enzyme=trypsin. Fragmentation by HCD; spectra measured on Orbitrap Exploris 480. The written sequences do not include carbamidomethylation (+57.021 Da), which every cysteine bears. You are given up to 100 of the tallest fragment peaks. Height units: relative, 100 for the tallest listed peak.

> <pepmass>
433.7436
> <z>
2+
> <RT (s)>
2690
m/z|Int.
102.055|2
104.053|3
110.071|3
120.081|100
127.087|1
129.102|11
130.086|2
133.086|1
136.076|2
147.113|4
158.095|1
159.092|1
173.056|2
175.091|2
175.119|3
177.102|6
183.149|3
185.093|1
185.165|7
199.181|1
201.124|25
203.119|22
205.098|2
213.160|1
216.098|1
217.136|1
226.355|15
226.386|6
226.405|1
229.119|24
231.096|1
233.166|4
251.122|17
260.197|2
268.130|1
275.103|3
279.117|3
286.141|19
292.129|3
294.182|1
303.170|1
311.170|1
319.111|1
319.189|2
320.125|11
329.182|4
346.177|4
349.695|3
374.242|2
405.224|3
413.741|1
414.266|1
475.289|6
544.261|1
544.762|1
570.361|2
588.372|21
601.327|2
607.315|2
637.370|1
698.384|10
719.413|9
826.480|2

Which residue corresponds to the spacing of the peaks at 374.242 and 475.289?
That is a gap of 101.047, so it matches threonine (T) (residue mass 101.048).

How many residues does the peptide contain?
7 residues.

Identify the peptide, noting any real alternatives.
1) FMLTNLK: 0.99

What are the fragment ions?
104.053 -> immonium M; 120.081 -> immonium F; 129.102 -> y1-H2O; 130.086 -> y1-NH3; 147.113 -> y1; 216.098 -> internal TN; 251.122 -> a2; 260.197 -> y2; 279.117 -> b2; 311.170 -> internal LTN-H2O; 329.182 -> internal LTN; 374.242 -> y3; 475.289 -> y4; 570.361 -> y5-H2O; 588.372 -> y5; 719.413 -> y6